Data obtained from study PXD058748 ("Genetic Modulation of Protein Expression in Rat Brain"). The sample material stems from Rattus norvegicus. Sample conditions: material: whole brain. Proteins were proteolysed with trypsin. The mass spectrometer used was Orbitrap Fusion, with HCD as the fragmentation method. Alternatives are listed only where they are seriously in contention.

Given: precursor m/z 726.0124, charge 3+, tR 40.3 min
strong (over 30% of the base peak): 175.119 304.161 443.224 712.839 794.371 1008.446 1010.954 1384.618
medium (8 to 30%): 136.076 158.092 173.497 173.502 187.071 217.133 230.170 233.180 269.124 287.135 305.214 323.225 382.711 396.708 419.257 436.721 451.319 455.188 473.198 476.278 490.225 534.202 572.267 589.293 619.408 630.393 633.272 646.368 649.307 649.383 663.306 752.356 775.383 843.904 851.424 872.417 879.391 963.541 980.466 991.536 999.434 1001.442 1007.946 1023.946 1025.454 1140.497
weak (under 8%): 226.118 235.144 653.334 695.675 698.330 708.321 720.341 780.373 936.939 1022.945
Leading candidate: (+304.21)-NGC(+57.02)RPFC(+57.02)EVYVGEER [secure, 99%]
Mods: a TMTpro tag on the N-terminus, carbamidomethylation on C3 and carbamidomethylation on C7 | Elemental formula: C86[13C]7H143N25[15N]2O29S2 | Monoisotopic mass: 2175.0162 Da | Error: -0.4 ppm | Share of listed intensity explained: 53% | Source protein: Cyclin-G-associated kinase (Gak, P97874) | Taxon: Rattus norvegicus | Order not fixed by the main ion series: C3-R4, P5-F6
Annotated peaks: immonium Y (136.076); y1-NH3 (158.092); y1 (175.119); internal GE (187.071); y2-NH3 (287.135); y2 (304.161); cleaved tag (305.214); b4^2 (396.708); b1 (419.257); b5-NH3^2 (436.721); y4-NH3 (473.198); b2 (476.278); y4 (490.225); internal PFC(+57.02)E (534.202); y5-NH3 (572.267); y5 (589.293); internal PFC(+57.02)EV (633.272); b8^2 (663.306); b9^2 (712.839); precursor-NH3^3 (720.341); y6 (752.356); b4-NH3 (775.383); b10^2 (794.371); b11^2 (843.904); y7 (851.424); b12^2 (872.417); y14^2 (879.391); b13^2 (936.939); y8 (980.466); y9 (1140.497); y11 (1384.618)